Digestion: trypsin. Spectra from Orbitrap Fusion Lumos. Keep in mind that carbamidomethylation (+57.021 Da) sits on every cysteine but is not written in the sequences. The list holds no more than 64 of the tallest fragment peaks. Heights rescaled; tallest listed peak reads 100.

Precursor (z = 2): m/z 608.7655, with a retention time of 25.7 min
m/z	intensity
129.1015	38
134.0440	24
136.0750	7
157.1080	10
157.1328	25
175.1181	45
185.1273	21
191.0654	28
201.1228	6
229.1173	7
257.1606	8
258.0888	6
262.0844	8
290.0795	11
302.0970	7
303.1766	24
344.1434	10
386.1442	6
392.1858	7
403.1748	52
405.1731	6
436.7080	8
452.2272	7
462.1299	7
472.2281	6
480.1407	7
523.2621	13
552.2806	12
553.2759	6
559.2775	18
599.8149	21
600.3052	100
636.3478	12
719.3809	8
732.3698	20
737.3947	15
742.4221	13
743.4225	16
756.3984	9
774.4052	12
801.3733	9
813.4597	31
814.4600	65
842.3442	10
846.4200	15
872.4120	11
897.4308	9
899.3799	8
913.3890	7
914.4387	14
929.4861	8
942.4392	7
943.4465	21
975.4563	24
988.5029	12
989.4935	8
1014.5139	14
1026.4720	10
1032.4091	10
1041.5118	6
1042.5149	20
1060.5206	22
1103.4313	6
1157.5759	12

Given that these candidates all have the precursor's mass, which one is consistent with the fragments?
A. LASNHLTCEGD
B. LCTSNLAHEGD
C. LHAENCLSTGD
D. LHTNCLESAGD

A; LASNHLTCEGD. How many b and y ions does each candidate match? 11 for A, 5 for B, 4 for C and 4 for D.

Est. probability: 99%
Peak identities: [(134.0440, "y1"), (157.1328, "a2"), (185.1273, "b2"), (191.0654, "y2"), (302.0970, "y3-H2O"), (462.1299, "y4-H2O"), (480.1407, "y4"), (523.2621, "b5"), (636.3478, "b6"), (719.3809, "b7-H2O"), (737.3947, "b7"), (897.4308, "b8"), (1026.4720, "b9"), (1032.4091, "y9"), (1103.4313, "y10")]